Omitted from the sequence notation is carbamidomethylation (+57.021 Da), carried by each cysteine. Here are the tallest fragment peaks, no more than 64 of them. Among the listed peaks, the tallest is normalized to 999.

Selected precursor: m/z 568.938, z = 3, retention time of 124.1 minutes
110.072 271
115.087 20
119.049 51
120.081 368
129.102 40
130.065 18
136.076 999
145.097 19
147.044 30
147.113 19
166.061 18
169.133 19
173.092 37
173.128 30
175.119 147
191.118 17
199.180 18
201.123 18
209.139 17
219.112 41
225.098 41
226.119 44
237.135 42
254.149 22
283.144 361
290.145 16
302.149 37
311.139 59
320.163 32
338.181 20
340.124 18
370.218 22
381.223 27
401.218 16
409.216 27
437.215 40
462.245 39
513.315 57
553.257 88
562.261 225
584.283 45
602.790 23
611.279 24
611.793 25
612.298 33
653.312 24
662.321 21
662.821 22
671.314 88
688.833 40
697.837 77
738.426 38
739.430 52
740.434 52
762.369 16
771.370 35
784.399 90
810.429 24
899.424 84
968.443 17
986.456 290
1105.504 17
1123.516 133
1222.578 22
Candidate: YFATVHSDLSFFDR (confidence 0.99)
Mods: none
Theoretical neutral mass: 1703.7944 Da
Matched intensity: 85%
Cleavages seen: 13 of 13
Order taken from the database: none
Assignments:
110.072 271 H immonium
115.087 20 none
119.049 51 none
120.081 368 F immonium
129.102 40 none
130.065 18 none
136.076 999 Y immonium
145.097 19 internal AT-CO
147.044 30 none
147.113 19 none
166.061 18 none
169.133 19 none
173.092 37 internal AT
173.128 30 internal TV-CO
175.119 147 y1
191.118 17 none
199.180 18 none
201.123 18 internal TV
209.139 17 internal VH-CO
219.112 41 y3^2
225.098 41 internal HS
226.119 44 none
237.135 42 internal VH
254.149 22 none
283.144 361 a2
290.145 16 y2
302.149 37 internal FAT-H2O
311.139 59 b2
320.163 32 internal FAT
338.181 20 internal TVH
340.124 18 internal HSD
370.218 22 none
381.223 27 none
401.218 16 none
409.216 27 internal ATVH
437.215 40 y3
462.245 39 none
513.315 57 none
553.257 88 y9-H2O^2
562.261 225 y9^2
584.283 45 y4
602.790 23 y10-H2O^2
611.279 24 none
611.793 25 y10^2
612.298 33 y10^2+i
653.312 24 none
662.321 21 y11^2
662.821 22 y11^2+i
671.314 88 y5
688.833 40 y12-H2O^2
697.837 77 y12^2
738.426 38 none
739.430 52 none
740.434 52 none
762.369 16 y13-H2O^2
771.370 35 y13^2
784.399 90 y6
810.429 24 none
899.424 84 y7
968.443 17 y8-H2O
986.456 290 y8
1105.504 17 y9-H2O
1123.516 133 y9
1222.578 22 y10

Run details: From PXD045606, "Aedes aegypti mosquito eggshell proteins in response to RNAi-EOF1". The sample analysed here came from Aedes aegypti aegypti. Experimental condition: material: eggshell from mature ovarian follicles; extract: 6 M guanidine hydrochloride extraction, gel band; time: 4 days after blood meal. The enzyme used for digestion was trypsin. The measurements were made on Q Exactive Plus.